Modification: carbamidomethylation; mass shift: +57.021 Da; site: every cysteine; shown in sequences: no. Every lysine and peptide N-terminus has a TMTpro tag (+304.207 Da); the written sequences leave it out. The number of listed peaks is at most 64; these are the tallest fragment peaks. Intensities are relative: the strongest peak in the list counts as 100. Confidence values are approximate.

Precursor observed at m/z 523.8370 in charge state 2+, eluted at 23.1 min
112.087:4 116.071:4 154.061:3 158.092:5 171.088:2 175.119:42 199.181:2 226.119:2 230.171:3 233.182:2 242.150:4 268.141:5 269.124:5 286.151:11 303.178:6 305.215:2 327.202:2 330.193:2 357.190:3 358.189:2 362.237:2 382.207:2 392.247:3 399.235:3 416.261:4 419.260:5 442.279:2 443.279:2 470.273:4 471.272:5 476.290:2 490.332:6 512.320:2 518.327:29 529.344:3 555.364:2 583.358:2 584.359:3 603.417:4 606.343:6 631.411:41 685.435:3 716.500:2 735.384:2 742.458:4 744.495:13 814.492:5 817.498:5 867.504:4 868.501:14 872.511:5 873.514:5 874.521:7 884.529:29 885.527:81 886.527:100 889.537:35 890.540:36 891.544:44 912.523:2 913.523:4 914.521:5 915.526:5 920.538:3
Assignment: GGVLIQR 0.99
Molecular formula: C40[13C]7H84N12[15N]2O12
Mass error: +2.5 ppm
Share of listed intensity explained: 29%
Protein match: Receptor tyrosine-protein kinase erbB-2 (ERBB2, P04626)
Residues: 151-157
Measured neutral mass: 1045.659 Da
Peak assignments:
112.087 4 R-NH3 immonium
116.071 4 unassigned
154.061 3 unassigned
158.092 5 y1-NH3
171.088 2 unassigned
175.119 42 y1
199.181 2 unassigned
226.119 2 unassigned
230.171 3 unassigned
233.182 2 unassigned
242.150 4 unassigned
268.141 5 unassigned
269.124 5 unassigned
286.151 11 y2-NH3
303.178 6 y2
305.215 2 whole tag
327.202 2 unassigned
330.193 2 unassigned
357.190 3 unassigned
358.189 2 unassigned
362.237 2 b1
382.207 2 unassigned
392.247 3 unassigned
399.235 3 y3-NH3
416.261 4 y3
419.260 5 b2
442.279 2 unassigned
443.279 2 unassigned
470.273 4 unassigned
471.272 5 unassigned
476.290 2 unassigned
490.332 6 a3
512.320 2 y4-NH3
518.327 29 b3
529.344 3 y4
555.364 2 unassigned
583.358 2 unassigned
584.359 3 unassigned
603.417 4 a4
606.343 6 unassigned
631.411 41 b4
685.435 3 y6
716.500 2 a5
735.384 2 unassigned
742.458 4 unassigned
744.495 13 b5
814.492 5 unassigned
817.498 5 unassigned
867.504 4 unassigned
868.501 14 unassigned
872.511 5 unassigned
873.514 5 unassigned
874.521 7 unassigned
884.529 29 unassigned
885.527 81 unassigned
886.527 100 unassigned
889.537 35 unassigned
890.540 36 unassigned
891.544 44 unassigned
912.523 2 unassigned
913.523 4 unassigned
914.521 5 unassigned
915.526 5 unassigned
920.538 3 unassigned

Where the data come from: Material from Homo sapiens was analysed. Experimental condition: material: cells. Enzymatic digestion was performed using trypsin. Fragmentation by HCD.